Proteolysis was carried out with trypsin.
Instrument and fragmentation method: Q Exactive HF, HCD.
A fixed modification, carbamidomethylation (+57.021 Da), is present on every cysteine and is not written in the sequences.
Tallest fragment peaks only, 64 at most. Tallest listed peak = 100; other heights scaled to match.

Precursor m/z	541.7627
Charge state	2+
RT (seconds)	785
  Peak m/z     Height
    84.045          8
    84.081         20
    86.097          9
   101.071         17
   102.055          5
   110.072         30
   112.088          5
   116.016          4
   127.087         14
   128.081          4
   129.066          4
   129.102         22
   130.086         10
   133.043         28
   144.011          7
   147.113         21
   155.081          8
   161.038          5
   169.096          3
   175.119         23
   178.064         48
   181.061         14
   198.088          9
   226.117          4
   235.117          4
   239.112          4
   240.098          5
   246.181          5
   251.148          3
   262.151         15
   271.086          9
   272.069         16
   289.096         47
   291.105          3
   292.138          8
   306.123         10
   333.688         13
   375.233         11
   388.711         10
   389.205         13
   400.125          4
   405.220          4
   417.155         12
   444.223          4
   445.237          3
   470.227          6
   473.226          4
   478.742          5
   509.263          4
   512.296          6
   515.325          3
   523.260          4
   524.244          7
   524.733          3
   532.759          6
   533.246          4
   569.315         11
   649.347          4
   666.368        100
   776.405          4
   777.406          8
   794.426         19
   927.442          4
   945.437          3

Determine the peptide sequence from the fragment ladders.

A precursor at m/z 541.7627 with charge 2+ means a neutral mass of 1081.511 Da.

Series: y; read from: C-terminus; start: water plus a proton (19.018):
y1 175.119: +156.101 = R
y2 262.151: +87.032 = S
y3 375.233: +113.082 = L/I
y4 512.296: +137.063 = H
y5 569.315: +57.019 = G
y6 666.368: +97.053 = P
y7 794.426: +128.058 = Q
Final y -> MH+: 288.09 = perhaps C(+57.02) + Q (order unknown)

b ladder, read from the N-terminal end, beginning with a proton (1.007):
b2 289.096: +288.089 = perhaps C(+57.02) + Q (order unknown)
b3 417.155: +128.059 = Q

So far the sequence reads (288.089 Da)QPGHLSR, with masses in place of the unread parts. I and L are not distinguished.

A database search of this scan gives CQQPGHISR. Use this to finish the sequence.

Gap 288.089 -> C(cam)Q (288.089)
Calculated mass 1081.509 Da; observed 1081.511 Da.

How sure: 99%
Ions assigned:
84.045: Q-NH3 immonium
86.097: L/I immonium
101.071: Q immonium
110.072: H immonium
112.088: R-NH3 immonium
127.087: int. PG-CO
133.043: a1
155.081: int. PG
175.119: y1
226.117: int. QP
251.148: int. HI
262.151: y2
271.086: b2-H2O
272.069: b2-NH3
289.096: b2
292.138: int. PGH
333.688: y6++
375.233: y3
388.711: y7-H2O++
389.205: y7-NH3++
400.125: b3-NH3
417.155: b3
512.296: y4
532.759: precursor-H2O++
533.246: precursor-NH3++
569.315: y5
649.347: y6-NH3
666.368: y6
777.406: y7-NH3
794.426: y7